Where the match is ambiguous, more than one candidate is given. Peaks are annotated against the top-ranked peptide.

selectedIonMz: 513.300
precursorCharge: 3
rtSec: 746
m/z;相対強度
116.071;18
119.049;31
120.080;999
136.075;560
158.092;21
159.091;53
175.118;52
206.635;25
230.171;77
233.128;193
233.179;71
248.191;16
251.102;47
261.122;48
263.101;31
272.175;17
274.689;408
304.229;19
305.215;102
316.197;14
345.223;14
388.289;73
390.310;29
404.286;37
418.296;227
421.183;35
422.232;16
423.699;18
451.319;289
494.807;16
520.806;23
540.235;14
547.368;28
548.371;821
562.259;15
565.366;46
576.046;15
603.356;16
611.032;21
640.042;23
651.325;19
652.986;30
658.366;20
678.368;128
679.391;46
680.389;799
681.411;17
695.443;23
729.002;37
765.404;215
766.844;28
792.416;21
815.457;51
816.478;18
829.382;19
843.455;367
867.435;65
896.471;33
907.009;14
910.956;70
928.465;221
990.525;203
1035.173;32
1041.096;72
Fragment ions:
y1 +K[+304.2071]: 451.32
y2 +P: 548.37
y2^2: 274.69
y3 +F: 695.44
b1 +[+304.2071]-L: 418.30
b2 +F: 565.37
b3 +D: 680.39
b4 +Y: 843.46
b5 +F: 990.53
a4: 815.46
internal FD: 263.10
immonium F: 120.08
immonium Y: 136.08
whole tag: 305.22
Best match: [+304.2071]-LFDYFPK[+304.2071] - 99%
Formula: C64[13C]14H114N10[15N]4O17
Matched intensity: 69%
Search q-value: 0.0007
Protein: Cytochrome c1, heme protein, mitochondrial (CYC1, P08574)
Protein's organism: Homo sapiens
Measured neutral mass: 1536.878 Da
Stretches of unproven order: none

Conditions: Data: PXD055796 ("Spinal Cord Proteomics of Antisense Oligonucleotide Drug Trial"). The origin of the sample is Homo sapiens. The sample: run type: fraction series; material: spinal cord tissue; extract: high-pH reversed-phase peptide fraction; fraction: 28. Proteolysis: trypsin. Precursors were fragmented using HCD; instrument: Orbitrap Astral.